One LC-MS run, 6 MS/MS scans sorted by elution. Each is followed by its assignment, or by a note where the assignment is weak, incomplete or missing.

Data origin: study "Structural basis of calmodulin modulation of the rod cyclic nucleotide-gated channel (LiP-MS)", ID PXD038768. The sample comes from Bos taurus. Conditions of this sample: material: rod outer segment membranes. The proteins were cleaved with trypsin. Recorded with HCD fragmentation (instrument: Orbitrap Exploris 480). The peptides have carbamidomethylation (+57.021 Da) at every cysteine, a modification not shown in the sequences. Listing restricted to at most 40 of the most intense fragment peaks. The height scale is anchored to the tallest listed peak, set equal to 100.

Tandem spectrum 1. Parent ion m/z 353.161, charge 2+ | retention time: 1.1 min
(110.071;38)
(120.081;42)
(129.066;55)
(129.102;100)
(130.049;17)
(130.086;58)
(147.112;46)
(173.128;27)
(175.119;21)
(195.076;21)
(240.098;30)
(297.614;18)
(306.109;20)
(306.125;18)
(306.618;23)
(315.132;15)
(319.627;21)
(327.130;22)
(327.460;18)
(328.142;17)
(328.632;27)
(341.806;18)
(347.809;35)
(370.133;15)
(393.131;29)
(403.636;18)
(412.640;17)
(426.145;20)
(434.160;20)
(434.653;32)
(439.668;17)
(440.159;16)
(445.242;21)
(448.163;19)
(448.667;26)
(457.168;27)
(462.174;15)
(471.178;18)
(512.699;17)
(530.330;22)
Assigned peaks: no assignments
Candidate sequences: no reliable match

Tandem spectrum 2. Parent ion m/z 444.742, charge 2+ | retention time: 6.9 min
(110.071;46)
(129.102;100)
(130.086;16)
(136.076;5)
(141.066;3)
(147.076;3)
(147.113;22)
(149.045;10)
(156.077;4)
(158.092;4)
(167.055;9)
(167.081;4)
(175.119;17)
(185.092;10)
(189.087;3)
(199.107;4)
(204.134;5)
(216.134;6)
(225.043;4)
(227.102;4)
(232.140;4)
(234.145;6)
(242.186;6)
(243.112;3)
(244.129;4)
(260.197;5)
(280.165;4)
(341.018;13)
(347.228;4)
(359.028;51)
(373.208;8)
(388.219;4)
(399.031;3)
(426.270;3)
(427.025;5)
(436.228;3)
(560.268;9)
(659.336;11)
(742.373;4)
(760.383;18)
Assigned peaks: no assignments
Candidate sequences: no confident match

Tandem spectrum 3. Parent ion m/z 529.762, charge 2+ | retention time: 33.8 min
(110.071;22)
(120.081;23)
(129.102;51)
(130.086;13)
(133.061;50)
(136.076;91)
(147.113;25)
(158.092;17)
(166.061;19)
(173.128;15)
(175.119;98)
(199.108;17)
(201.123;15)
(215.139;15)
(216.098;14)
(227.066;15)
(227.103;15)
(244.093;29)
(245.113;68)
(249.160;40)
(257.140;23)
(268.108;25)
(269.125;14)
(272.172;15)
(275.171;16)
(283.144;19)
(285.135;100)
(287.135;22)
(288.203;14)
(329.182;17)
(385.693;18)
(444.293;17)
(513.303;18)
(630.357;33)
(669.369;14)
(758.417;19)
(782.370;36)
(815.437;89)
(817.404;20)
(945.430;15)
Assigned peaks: y1 175.119, y9 815.437, y6 630.357, b2 244.093, y8 758.417, y4 444.293, y1-NH3 158.092, b2-NH3 227.066, a2 216.098
Candidate sequences:
#1 DQGGAGEGLVR | likely, 75%

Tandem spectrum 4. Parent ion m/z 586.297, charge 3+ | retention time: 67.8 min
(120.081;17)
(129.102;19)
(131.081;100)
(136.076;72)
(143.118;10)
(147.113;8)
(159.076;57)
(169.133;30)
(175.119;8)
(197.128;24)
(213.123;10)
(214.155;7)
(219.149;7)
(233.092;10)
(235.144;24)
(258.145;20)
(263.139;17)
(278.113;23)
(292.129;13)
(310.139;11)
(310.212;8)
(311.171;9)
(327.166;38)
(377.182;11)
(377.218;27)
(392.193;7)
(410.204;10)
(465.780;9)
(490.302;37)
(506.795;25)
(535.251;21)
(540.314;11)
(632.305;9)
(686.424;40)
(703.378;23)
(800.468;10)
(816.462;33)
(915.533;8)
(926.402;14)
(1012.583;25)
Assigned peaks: no assignments
Candidate sequences: no reliable match

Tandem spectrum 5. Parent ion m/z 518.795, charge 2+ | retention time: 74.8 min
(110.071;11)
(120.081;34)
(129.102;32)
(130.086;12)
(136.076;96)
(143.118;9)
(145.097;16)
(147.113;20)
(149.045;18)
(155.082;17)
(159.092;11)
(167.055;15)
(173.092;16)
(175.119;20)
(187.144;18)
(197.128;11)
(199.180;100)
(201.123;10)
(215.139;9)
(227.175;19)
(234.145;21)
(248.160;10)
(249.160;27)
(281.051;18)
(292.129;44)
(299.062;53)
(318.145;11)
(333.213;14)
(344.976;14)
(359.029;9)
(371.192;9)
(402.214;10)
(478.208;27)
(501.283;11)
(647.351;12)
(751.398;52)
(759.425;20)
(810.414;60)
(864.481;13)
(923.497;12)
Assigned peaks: a2 199.180, Imm-Y 136.076, y6 810.414, internal YQ 292.129, y1-H2O 129.102, internal YQW 478.208, y2 234.145, y1 147.113, b2 227.175, y3 333.213, y7 923.497, y1-NH3 130.086, y5 647.351, Imm-W 159.092, y4-H2O 501.283
Candidate sequences:
#1 LIYQWVSK | probable, 90%
Mods: none; Molecular formula: C51H77N11O12; Calculated mass: 1035.5753 Da; Share of listed intensity explained: 52%; Backbone bonds with an ion: 6 of 7; Order not shown by the fragments: Q4-W5

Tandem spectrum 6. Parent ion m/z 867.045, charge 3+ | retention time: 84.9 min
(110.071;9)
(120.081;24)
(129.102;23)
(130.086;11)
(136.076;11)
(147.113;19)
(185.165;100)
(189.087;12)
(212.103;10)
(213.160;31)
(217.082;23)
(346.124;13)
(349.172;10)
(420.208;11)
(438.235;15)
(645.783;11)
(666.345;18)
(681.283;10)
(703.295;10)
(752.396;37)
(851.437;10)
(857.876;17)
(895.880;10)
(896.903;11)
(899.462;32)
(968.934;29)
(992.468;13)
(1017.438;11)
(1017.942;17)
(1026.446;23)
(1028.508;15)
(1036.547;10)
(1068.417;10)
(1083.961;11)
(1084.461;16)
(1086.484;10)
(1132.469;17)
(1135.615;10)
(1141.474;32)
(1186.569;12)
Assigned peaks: no assignments
Candidate sequences: unassigned